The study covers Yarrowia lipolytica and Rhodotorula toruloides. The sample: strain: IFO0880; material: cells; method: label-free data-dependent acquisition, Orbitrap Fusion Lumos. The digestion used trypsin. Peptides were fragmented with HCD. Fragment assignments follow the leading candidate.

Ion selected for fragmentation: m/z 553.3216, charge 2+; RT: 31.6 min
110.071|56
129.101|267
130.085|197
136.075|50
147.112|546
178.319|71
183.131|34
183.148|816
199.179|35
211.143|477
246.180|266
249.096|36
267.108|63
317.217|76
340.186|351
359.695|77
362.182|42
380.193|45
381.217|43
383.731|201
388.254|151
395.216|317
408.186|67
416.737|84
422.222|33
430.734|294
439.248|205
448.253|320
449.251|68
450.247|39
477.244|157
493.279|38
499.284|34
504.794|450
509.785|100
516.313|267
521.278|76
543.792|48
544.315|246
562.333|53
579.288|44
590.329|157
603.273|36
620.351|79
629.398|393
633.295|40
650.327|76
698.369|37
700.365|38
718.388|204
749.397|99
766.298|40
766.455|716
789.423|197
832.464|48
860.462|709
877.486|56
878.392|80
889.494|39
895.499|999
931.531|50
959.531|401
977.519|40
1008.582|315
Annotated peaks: 110.071: immonium H, 129.101: y1-H2O, 130.085: y1-NH3, 147.112: y1, 183.148: a2, 211.143: b2, 246.180: y2, 249.096: int(EH-H2O), 267.108: int(EH), 317.217: y3, 340.186: b3, 359.695: b6^2, 362.182: int(LEH-H2O), 380.193: int(LEH), 383.731: y7^2, 388.254: y4, 395.216: b7^2, 422.222: b8-NH3^2, 430.734: b8^2, 439.248: y8-H2O^2, 448.253: y8^2, 449.251: a4, 450.247: int(HLQA), 477.244: b4, 493.279: int(LEHL), 499.284: y5-NH3, 504.794: y9^2, 516.313: y5, 544.315: precursor-H2O^2, 562.333: a5, 590.329: b5, 629.398: y6, 718.388: b6, 766.455: y7, 789.423: b7, 832.464: a8, 860.462: b8, 877.486: y8-H2O, 895.499: y8, 931.531: a9, 959.531: b9, 1008.582: y9
Candidates:
* PLEHLQAAVK	99%
Modified residues: none
Calculated monoisotopic mass: 1104.6291 Da
Error: -0.4 ppm
Bonds covered: 9 of 9
Precursor neutral mass: 1104.629 Da